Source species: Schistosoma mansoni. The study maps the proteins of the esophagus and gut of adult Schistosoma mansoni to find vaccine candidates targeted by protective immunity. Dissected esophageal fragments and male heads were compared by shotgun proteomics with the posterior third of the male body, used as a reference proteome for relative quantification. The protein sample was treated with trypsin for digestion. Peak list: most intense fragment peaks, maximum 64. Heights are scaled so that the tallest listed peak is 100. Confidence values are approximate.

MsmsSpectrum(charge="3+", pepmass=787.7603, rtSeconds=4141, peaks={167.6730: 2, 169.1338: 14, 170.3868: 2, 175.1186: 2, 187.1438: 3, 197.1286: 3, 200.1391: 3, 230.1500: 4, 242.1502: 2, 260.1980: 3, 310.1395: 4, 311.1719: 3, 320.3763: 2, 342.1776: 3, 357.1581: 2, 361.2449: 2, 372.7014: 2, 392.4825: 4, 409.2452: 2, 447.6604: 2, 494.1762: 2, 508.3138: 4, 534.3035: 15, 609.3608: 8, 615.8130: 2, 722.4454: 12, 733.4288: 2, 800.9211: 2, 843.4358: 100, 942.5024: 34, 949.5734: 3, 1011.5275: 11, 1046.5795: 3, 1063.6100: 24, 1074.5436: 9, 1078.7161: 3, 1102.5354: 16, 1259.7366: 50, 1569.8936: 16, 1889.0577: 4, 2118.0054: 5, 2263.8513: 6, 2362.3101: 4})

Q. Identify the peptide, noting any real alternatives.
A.
- YRITPPDVC(+57.02)PVNNLLTFTIK	0.99

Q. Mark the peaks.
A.
843.4358  b7
1259.7366  y11
942.5024  b8
1063.6100  y9
1102.5354  b9
534.3035  b4
169.1338  int PV-28
722.4454  y6
1074.5436  a9
609.3608  y5
508.3138  y4
310.1395  int PPD
342.1776  int NNL
1046.5795  y9-17
260.1980  y2
949.5734  y8
311.1719  int PVN
197.1286  int PV
361.2449  y3
409.2452  int ITPP
357.1581  int VC(+57.02)P

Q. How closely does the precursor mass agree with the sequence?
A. The error is +1.2 ppm, given a calculated m/z of 787.7594.

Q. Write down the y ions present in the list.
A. y2, y3, y4, y5, y6, y8, y9 and y11.

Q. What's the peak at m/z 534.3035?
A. Ion b4 is the peak at m/z 534.3035: the first 4 residues (YRIT), charge 1+.

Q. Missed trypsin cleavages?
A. 1 missed: after R2.